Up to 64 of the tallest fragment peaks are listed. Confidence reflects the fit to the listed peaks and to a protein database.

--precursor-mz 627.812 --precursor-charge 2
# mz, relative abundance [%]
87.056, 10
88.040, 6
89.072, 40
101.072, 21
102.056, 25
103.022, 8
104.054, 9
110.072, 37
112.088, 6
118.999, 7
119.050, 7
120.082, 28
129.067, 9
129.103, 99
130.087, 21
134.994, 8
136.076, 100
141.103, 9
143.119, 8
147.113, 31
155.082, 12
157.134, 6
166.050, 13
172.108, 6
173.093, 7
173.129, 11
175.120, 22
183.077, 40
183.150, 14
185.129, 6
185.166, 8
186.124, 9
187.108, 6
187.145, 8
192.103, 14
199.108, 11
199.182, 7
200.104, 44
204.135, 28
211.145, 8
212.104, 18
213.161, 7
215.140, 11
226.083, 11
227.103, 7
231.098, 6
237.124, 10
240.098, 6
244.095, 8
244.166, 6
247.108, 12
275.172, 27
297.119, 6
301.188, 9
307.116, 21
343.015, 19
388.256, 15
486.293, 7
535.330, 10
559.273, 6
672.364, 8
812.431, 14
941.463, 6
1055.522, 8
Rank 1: AQNEGGYFLAGK
Confidence: secure
Modifications: none | Chemical formula: C56H83N15O18 | Calculated monoisotopic mass: 1253.6041 Da | Share of listed intensity explained: 55% | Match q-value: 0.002 | Protein's organism: Kuenenia stuttgartiensis | Termini: one end was not made by the enzyme | Residues whose order the peaks leave open: A1-Q2, N3-E4, G5-Y7
Peak annotations:
immonium N: 87.06
immonium Q: 101.07
immonium E: 102.06
immonium F: 120.08
y1-H2O+: 129.10
y1-NH3+: 130.09
immonium Y: 136.08
y1+: 147.11
a2+: 172.11
b2-NH3+: 183.08
y2-H2O+: 186.12
y2-NH3+: 187.11
b2+: 200.10
y2+: 204.14
internal EGG-H2O: 226.08
internal EGG: 244.10
y3+: 275.17
b3-NH3+: 297.12
y4+: 388.26
y5+: 535.33
y8+: 812.43
y10+: 1055.52

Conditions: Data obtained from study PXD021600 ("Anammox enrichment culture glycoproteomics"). The study's record names Candidatus Kuenenia stuttgartensis and Candidatus Brocadia sapporoensis. The peptides come from proteins digested with trypsin. Data were collected with HCD fragmentation on Q Exactive.